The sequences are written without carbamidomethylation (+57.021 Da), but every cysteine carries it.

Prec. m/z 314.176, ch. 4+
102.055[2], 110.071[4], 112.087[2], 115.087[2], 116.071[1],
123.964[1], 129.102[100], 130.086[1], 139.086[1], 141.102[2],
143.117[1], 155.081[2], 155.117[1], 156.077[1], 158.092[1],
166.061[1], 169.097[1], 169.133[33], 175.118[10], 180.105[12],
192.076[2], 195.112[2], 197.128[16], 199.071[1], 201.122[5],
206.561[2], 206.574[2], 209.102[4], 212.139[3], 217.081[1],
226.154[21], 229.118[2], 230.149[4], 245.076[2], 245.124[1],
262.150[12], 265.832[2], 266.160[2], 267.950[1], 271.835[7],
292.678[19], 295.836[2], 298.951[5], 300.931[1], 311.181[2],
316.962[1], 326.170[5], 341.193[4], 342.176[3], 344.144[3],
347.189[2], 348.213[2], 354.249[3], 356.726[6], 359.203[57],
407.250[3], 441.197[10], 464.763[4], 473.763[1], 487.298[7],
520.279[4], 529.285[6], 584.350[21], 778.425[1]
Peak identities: 175.118 is y1+ +R; 262.150 is y2+ +S; 359.203 is y3+ +P; 180.105 is y3++; 487.298 is y4+ +K; 584.350 is y5+ +P; 292.678 is y5++; 356.726 is y6++ +K; 407.250 is y7++ +T; 271.835 is y7+++; 464.763 is y8++ +D; 529.285 is y9++ +E; 197.128 is b2+ +PV; 326.170 is b3+ +E; 441.197 is b4+ +D; 158.092 is y1-NH3+; 245.124 is y2-NH3+; 341.193 is y3-H2O+; 342.176 is y3-NH3+; 348.213 is y6-NH3++; 520.279 is y9-H2O++; 169.133 is a2+; 199.071 is int(DT-H2O); 201.122 is int(VE-CO); 212.139 is int(TK-H2O); 217.081 is int(DT); 226.154 is int(KP); 229.118 is int(VE); 230.149 is int(TK); 245.076 is int(ED); 344.144 is int(VED); 354.249 is int(KPK); 102.055 is E immonium; 112.087 is R-NH3 immonium
Candidate: PVEDTKPKPSR
ID confidence: confident, 99%
Competing matches: none
Modified residues: none; Molecular formula: C54H92N16O18; Theoretical neutral mass: 1252.6776 Da; Intensity explained: 66%; Organism: Mus musculus; Precursor neutral mass: 1252.675 Da

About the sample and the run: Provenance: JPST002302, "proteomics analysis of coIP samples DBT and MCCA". Taxon: Mus musculus. The sample: genotype: wild type; treatment: anti-MCCA antibody pull-down. Digestion enzyme: trypsin. Acquisition: HCD on Q Exactive.